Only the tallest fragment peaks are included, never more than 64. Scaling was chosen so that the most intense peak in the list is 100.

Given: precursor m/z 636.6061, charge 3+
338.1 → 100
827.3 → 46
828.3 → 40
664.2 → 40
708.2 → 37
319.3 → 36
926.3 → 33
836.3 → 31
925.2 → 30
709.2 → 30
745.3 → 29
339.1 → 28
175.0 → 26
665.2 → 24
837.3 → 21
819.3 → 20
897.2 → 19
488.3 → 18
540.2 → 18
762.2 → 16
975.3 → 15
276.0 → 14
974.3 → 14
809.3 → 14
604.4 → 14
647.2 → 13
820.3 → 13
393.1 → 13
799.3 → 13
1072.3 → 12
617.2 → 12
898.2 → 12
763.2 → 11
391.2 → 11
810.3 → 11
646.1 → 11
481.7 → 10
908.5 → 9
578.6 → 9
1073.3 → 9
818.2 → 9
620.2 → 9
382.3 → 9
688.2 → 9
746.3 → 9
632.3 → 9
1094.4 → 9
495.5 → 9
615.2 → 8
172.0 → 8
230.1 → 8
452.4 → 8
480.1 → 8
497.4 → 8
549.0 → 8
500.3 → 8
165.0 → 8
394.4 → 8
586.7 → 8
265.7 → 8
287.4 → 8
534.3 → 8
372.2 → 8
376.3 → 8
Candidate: (+229.16)-YSS(+79.97)DYFQAPSDYR [probable]; else (+229.16)-YS(+79.97)SDYFQAPSDYR [unlikely]
The site of the modification is ambiguous.
Mods: a TMT 6/10/11-plex tag on the N-terminus and phosphorylation on S3 | Molecular formula: C80[13C]4H116N18[15N]O30P | Calculated monoisotopic mass: 1906.7978 Da | Protein: Galectin-3-binding protein (LGALS3BP, Q08380) | Protein positions: 442-454 | Measured neutral mass: 1906.796 Da
Matched peaks, taking the likeliest candidate: [(175.0, "y(1)+"), (319.3, "y(5)++"), (338.1, "y(2)+"), (393.1, "b(1)+"), (480.1, "b(2)+"), (540.2, "y(4)+"), (620.2, "y(5)-NH3+"), (647.2, "b(3)+"), (664.2, "b(4)-H3PO4+"), (708.2, "y(6)+"), (762.2, "b(4)+"), (819.3, "y(7)-NH3+"), (827.3, "b(5)-H3PO4+"), (836.3, "y(7)+"), (837.3, "y(7)+ isotope"), (925.2, "b(5)+"), (1072.3, "b(6)+"), (1073.3, "b(6)+ isotope")]

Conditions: The sample was obtained from Homo sapiens. Instrument | Orbitrap Fusion. Fragment m/z values are accurate only to about 0.5.